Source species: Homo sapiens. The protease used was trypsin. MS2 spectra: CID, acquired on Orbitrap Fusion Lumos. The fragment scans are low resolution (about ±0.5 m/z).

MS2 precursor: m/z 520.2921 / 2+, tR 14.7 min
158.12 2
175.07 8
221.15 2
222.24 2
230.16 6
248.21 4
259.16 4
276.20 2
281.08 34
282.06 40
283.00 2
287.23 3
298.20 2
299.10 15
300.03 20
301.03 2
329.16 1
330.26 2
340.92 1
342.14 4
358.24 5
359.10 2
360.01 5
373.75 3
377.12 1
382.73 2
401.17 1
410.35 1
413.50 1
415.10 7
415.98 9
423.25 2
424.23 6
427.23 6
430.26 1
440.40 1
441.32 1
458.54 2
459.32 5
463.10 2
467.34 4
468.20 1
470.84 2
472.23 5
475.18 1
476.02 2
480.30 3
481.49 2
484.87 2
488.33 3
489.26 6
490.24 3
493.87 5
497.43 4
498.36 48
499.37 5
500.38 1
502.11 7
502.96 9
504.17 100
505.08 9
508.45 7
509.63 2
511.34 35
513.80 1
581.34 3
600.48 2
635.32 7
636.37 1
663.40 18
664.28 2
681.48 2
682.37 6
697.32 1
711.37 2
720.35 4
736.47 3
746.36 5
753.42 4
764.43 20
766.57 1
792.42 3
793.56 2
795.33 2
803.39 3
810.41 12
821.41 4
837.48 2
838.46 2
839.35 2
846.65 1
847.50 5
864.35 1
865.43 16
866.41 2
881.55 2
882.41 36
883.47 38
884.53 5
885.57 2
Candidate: (tmt)-GATGFTTR
Match probability: 0.95
Precursor mass error: +3.4 ppm; Explained intensity: 27%; Backbone bonds with an ion: 6 of 7; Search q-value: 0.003; Residues whose order the peaks leave open: G4-F5
Identified fragments:
mz,ion
175.07,y1
287.23,b1
358.24,b2
459.32,b3
488.33,a4
498.36,b4-H2O
499.37,b4-H2O M+1
511.34,parent-H2O^2
581.34,y5
663.40,b5
682.37,y6
746.36,b6-H2O
753.42,y7
764.43,b6
837.48,a7
847.50,b7-H2O
865.43,b7
866.41,b7 M+1